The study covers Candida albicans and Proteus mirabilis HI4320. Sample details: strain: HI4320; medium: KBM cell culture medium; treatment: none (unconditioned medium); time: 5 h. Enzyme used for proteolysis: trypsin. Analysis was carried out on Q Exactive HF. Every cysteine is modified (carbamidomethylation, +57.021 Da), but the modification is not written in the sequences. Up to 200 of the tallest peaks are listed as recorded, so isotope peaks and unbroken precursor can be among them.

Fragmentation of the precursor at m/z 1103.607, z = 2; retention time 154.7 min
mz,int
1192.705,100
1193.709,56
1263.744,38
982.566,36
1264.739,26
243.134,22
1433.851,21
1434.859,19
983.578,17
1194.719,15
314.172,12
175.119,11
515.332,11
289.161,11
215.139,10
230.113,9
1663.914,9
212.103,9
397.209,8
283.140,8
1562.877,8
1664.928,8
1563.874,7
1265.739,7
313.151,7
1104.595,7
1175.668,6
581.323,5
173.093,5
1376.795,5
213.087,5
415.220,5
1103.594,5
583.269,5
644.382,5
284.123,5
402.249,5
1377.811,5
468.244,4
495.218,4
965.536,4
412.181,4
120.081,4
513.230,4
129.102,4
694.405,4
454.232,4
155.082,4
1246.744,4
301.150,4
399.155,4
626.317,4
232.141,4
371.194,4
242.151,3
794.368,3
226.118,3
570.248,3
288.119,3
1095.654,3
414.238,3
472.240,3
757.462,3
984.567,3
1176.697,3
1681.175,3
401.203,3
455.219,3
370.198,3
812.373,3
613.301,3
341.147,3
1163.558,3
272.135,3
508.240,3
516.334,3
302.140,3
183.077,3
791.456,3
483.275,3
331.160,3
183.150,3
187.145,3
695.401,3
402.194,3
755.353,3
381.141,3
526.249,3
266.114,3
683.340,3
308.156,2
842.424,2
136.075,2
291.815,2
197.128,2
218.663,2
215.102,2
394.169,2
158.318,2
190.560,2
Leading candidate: LEATQTEGLAPLPGAIELINR (99%)
Modified residues: none
Bonds covered: 15 of 20
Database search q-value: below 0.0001
Source protein: Phosphatase (PMI1768, B4EZD6)
Position in protein: 76-96
Protein's organism: Proteus mirabilis
Order not fixed by the main ion series: L1-E2, Q5-T6, G8-L9, P13-A15
Peak identities:
m/z 155.082: internal PG
m/z 173.093: internal AT
m/z 175.119: y1
m/z 212.103: internal TQ-H2O
m/z 215.139: a2
m/z 226.118: internal PGA
m/z 230.113: internal TQ
m/z 242.151: internal GLA
m/z 243.134: b2
m/z 272.135: y2-NH3
m/z 283.140: internal ATQ-H2O
m/z 288.119: internal TEG
m/z 289.161: y2
m/z 301.150: internal ATQ
m/z 313.151: internal TQT-H2O
m/z 314.172: b3
m/z 331.160: internal TQT
m/z 371.194: internal EGLA
m/z 397.209: b4-H2O
m/z 401.203: internal TEGL
m/z 402.249: y3
m/z 415.220: b4
m/z 468.244: internal PGAIE
m/z 515.332: y4
m/z 516.334: y4 iso1
m/z 526.249: b5-NH3
m/z 626.317: b6-H2O
m/z 644.382: y5
m/z 755.353: b7-H2O
m/z 757.462: y6
m/z 812.373: b8-H2O
m/z 965.536: y9-NH3
m/z 982.566: y9
m/z 983.578: y9 iso1
m/z 1095.654: y10
m/z 1175.668: y11-NH3
m/z 1192.705: y11
m/z 1193.709: y11 iso1
m/z 1194.719: y11 iso2
m/z 1263.744: y12
m/z 1264.739: y12 iso1
m/z 1265.739: y12 iso2
m/z 1433.851: y14
m/z 1434.859: y14 iso1
m/z 1562.877: y15
m/z 1563.874: y15 iso1